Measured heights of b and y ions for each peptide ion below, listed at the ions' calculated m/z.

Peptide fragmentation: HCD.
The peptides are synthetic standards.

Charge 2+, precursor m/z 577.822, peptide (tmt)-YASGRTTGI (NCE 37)
132.102/350 <y1>
189.123/729 <y2>
290.171/270 <y3>
381.709/30 <y8^2>
382.716/999 <b5^2>
391.219/90 <y4>
393.234/869 <b1>
433.240/190 <b6^2>
464.271/659 <b2>
483.764/150 <b7^2>
512.275/629 <b8^2>
547.320/100 <y5>
551.303/539 <b3>
604.341/160 <y6>
608.324/370 <b4>
691.373/280 <y7>
762.410/879 <y8>
764.425/80 <b5>

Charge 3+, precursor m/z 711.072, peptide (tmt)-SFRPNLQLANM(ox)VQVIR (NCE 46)
175.119/889 <y1>
288.203/170 <y2>
310.690/60 <b3^2>
317.202/340 <b1>
387.271/120 <y3>
416.237/130 <b5^2>
464.271/440 <b2>
472.779/110 <b6^2>
515.330/140 <y4>
536.809/739 <b7^2>
593.351/480 <b8^2>
614.398/180 <y5>
628.869/629 <b9^2>
685.891/999 <b10^2>
756.422/60 <y13^2>
759.408/50 <b11^2>
831.467/40 <b5>
944.552/90 <b6>
1072.610/90 <b7>
1187.656/30 <y10>
1256.731/40 <b9>
1370.774/40 <b10>

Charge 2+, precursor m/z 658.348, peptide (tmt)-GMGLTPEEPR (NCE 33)
175.119/290 <y1>
272.172/999 <y2>
287.192/60 <b1>
401.214/110 <y3>
418.232/50 <b2>
475.254/50 <b3>
588.338/130 <b4>
627.310/80 <y5>
689.385/270 <b5>
728.357/30 <y6>
898.463/60 <y8>
915.481/130 <b7>
1044.523/290 <b8>

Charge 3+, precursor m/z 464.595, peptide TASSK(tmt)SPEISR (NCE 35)
173.092/240 <b2>
175.119/90 <y1>
260.124/30 <b3>
262.151/30 <y2>
301.169/120 <y5^2>
344.685/20 <y6^2>
375.235/100 <y3>
504.278/60 <y4>
523.314/110 <y7^2>
566.830/220 <y8^2>
601.330/470 <y5>
610.346/999 <y9^2>
645.864/120 <y10^2>
688.362/180 <y6>

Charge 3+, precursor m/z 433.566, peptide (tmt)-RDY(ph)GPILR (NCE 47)
175.119/999 <y1>
193.639/160 <b1^2>
249.674/40 <y4^2>
251.153/549 <b2^2>
288.203/360 <y2>
372.668/380 <b3^2>
386.271/50 <b1>
401.178/450 <b4^2>
401.287/290 <y3>
449.705/140 <b5^2>
498.340/180 <y4>
501.298/30 <b2>
555.361/140 <y5>
744.328/30 <b3>
798.391/30 <y6>
801.349/120 <b4>
913.418/30 <y7>

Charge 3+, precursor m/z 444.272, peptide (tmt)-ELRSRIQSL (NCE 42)
132.102/555 <y1>
219.134/296 <y2>
314.703/259 <b3^2>
352.208/19 <y6^2>
358.219/166 <b4^2>
359.213/999 <b1>
430.259/537 <y7^2>
436.269/130 <b5^2>
472.297/204 <b2>
486.801/296 <y8^2>
492.811/647 <b6^2>
556.841/55 <b7^2>
616.378/37 <y5>
703.410/111 <y6>
715.430/55 <b4>

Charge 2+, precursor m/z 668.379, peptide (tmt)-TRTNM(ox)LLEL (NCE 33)
132.102/46 <y1>
261.145/70 <y2>
331.218/12 <b1>
351.708/58 <b4^2>
374.229/35 <y3>
425.226/163 <b5^2>
481.768/349 <b6^2>
487.313/23 <y4>
538.310/616 <b7^2>
588.367/12 <b3>
602.831/999 <b8^2>
702.410/23 <b4>
849.439/23 <y7>
962.529/58 <b6>
1075.613/58 <b7>
1204.656/12 <b8>

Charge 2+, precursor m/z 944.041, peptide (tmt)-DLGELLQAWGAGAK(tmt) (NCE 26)
345.197/400 <b1>
376.276/490 <y1>
447.313/140 <y2>
458.281/280 <b2>
504.334/539 <y3>
515.303/100 <b3>
575.371/260 <y4>
632.393/999 <y5>
644.345/490 <b4>
757.429/509 <b5>
771.946/30 <y13^2>
818.472/759 <y6>
870.513/809 <b6>
889.509/759 <y7>
998.572/679 <b7>
1017.568/619 <y8>
1069.609/719 <b8>
1130.652/430 <y9>
1243.736/290 <y10>
1255.688/490 <b9>
1312.710/160 <b10>
1372.779/70 <y11>
1383.747/270 <b11>
1429.800/230 <y12>
1440.768/80 <b12>
1511.806/230 <b13>
1542.884/190 <y13>

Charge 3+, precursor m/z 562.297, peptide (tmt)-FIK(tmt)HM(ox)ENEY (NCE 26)
182.081/263 <y1>
311.124/53 <y2>
424.294/289 <b3^2>
425.167/53 <y3>
492.823/999 <b4^2>
554.209/26 <y4>
566.341/447 <b5^2>
630.862/552 <b6^2>
687.884/447 <b7^2>
701.245/79 <y5>
752.405/447 <b8^2>
838.304/53 <y6>

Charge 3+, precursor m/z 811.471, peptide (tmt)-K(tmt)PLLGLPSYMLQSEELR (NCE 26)
175.119/40 <y1>
288.203/80 <y2>
294.218/70 <b1^2>
399.286/50 <b3^2>
417.246/30 <y3>
455.828/130 <b4^2>
484.339/210 <b5^2>
540.881/999 <b6^2>
546.288/10 <y4>
587.428/70 <b1>
589.407/30 <b7^2>
632.923/110 <b8^2>
633.320/70 <y5>
676.829/380 <y11^2>
714.455/110 <b9^2>
733.371/20 <y12^2>
761.379/100 <y6>
779.975/140 <b10^2>
836.517/100 <b11^2>
874.463/110 <y7>
900.547/60 <b12^2>
910.649/20 <b4>
923.493/30 <y16^2>
944.063/10 <b13^2>
967.670/40 <b5>
1005.503/80 <y8>
1008.584/30 <b14^2>
1073.105/60 <b15^2>
1080.755/200 <b6>
1129.647/20 <b16^2>
1168.567/50 <y9>
1255.599/50 <y10>
1352.651/340 <y11>
1522.757/40 <y13>

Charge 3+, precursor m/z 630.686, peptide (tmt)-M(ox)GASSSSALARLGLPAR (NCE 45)
175.119/999 <y1>
246.156/30 <y2>
343.209/200 <y3>
391.753/10 <y7^2>
427.272/30 <y8^2>
434.227/30 <b2>
456.293/40 <y4>
483.814/20 <y9^2>
505.264/40 <b3>
513.314/240 <y5>
519.333/80 <y10^2>
562.849/60 <y11^2>
592.296/30 <b4>
606.365/60 <y12^2>
626.398/240 <y6>
649.881/70 <y13^2>
693.397/50 <y14^2>
717.882/10 <b13^2>
728.915/210 <y15^2>
757.426/270 <y16^2>
774.424/20 <b14^2>
782.500/20 <y7>
853.392/20 <b7>
924.429/20 <b8>
1513.844/20 <y16>

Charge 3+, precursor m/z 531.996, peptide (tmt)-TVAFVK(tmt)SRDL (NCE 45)
132.102/60 <y1>
202.119/50 <y3^2>
247.129/60 <y2>
331.218/410 <b1>
403.230/60 <y3>
424.264/30 <y5^2>
430.286/559 <b2>
490.262/100 <y4>
501.323/999 <b3>
552.863/240 <b6^2>
582.851/80 <y8^2>
596.379/160 <b7^2>
632.385/110 <y9^2>
648.392/609 <b4>
747.460/180 <b5>
847.520/70 <y5>
946.588/80 <y6>
1093.657/80 <y7>
1164.694/110 <y8>